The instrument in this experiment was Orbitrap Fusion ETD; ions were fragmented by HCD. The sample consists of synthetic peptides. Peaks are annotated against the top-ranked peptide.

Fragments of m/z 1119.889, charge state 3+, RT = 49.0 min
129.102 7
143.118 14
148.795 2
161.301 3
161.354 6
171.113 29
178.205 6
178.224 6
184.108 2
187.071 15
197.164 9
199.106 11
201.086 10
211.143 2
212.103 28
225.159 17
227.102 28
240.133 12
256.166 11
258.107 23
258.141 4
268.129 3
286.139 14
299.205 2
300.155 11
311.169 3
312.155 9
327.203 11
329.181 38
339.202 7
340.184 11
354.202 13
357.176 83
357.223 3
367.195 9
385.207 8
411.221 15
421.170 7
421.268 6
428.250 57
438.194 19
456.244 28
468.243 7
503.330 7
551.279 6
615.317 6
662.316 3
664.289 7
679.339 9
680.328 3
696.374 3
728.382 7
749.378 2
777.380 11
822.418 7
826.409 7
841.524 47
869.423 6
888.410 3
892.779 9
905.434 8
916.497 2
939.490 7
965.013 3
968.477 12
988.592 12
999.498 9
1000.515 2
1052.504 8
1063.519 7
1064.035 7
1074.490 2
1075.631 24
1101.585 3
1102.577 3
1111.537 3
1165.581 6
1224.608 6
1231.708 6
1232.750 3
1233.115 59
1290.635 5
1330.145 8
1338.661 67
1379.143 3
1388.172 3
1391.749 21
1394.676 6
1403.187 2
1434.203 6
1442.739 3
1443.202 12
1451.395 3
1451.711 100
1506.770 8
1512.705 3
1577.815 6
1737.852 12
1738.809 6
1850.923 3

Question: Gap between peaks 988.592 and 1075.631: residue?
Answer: The gap is 87.039, which matches serine (S), residue mass 87.032.

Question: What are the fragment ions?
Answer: y4 = 503.33, y7 = 841.52, y7++ = 421.27, y8 = 988.59, y9 = 1075.63, y11 = 1231.71, y12 = 1391.75, y12++ = 696.37, y13 = 1506.77, y14 = 1577.82, y15 = 1737.85, y15++ = 869.42, y16 = 1850.92, y17++ = 999.50, y18++ = 1063.52, y21++ = 1233.12, y23++ = 1338.66, y24++ = 1403.19, y25++ = 1451.71, b2 = 171.11, b3 = 300.16, b4 = 357.18, b5 = 456.24, y1-H2O = 129.10, y21-NH3++ = 1224.61, y23-NH3++ = 1330.15, y24-NH3++ = 1394.68, y25-NH3++ = 1443.20, a2 = 143.12, a4 = 329.18, a5 = 428.25, int(PN-CO) = 184.11, int(EG) = 187.07, int(PE-CO) = 199.11, int(AE) = 201.09, int(PN) = 212.10, int(PE) = 227.10, int(AEG) = 258.11, int(EGV-H2O) = 268.13, int(EGV) = 286.14, int(PQL) = 339.20, int(PEL) = 340.18, int(LSR) = 357.22, int(PEPN) = 438.19, int(PELQ) = 468.24, int(PNPEL) = 551.28, int(PELQF) = 615.32, int(PEPNPE) = 664.29, int(PNPELQ) = 679.34, y18++ iso1 = 1064.04

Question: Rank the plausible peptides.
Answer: VAEGVPEPNPELQFIC(+57.02)ADC(+57.02)GVSFPQLSRLK
Reliability: secure

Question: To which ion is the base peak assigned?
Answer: At m/z 1451.711: y25++, corresponding to the last 25 residues (PEPNPELQFICADCGVSFPQLSRLK), charge 2+.

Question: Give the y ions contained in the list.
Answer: y4, y7, y8, y9, y11, y12, y13, y14, y15, y16, y17, y18, y21, y23, y24 and y25.

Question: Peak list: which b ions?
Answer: b2, b3, b4 and b5.

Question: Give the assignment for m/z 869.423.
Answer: It is y15++ at m/z 869.423: the last 15 residues (CADCGVSFPQLSRLK), charge 2+.